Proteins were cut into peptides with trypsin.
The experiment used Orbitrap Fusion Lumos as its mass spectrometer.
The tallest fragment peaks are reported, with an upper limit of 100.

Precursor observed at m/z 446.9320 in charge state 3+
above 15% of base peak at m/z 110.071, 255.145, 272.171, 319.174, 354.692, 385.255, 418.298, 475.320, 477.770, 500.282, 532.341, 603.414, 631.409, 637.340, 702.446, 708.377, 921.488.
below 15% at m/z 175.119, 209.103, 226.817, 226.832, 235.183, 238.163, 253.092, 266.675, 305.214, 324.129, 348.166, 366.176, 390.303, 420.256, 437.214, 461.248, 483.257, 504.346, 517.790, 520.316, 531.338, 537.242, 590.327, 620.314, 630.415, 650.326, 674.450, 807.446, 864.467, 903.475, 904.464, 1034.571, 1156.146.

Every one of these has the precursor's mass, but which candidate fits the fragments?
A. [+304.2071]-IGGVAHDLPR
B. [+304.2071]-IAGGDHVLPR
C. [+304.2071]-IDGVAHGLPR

A, sequence [+304.2071]-IGGVAHDLPR. Number of matched b and y ions: 19 for A, 7 for B and 7 for C.

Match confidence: confident
Fragment assignments: 532.341 (b3); 385.255 (y3); 500.282 (y4); 319.174 (y5++); 631.409 (b4); 110.071 (immonium H); 637.340 (y5); 921.488 (y9); 702.446 (b5); 708.377 (y6); 603.414 (a4); 475.320 (b2); 272.171 (y2); 477.770 (b7++); 418.298 (b1); 255.145 (y2-NH3); 354.692 (y6++); 175.119 (y1); 253.092 (internal HD); 324.129 (internal AHD); 390.303 (a1); 209.103 (internal AH); 864.467 (y8); 305.214 (whole tag); 366.176 (internal HDL); 461.248 (y9++); 504.346 (a3); 674.450 (a5); 483.257 (y4-NH3); 437.214 (internal AHDL); 420.256 (b6++); 620.314 (y5-NH3); 904.464 (y9-NH3); 807.446 (y7); 903.475 (y9-H2O)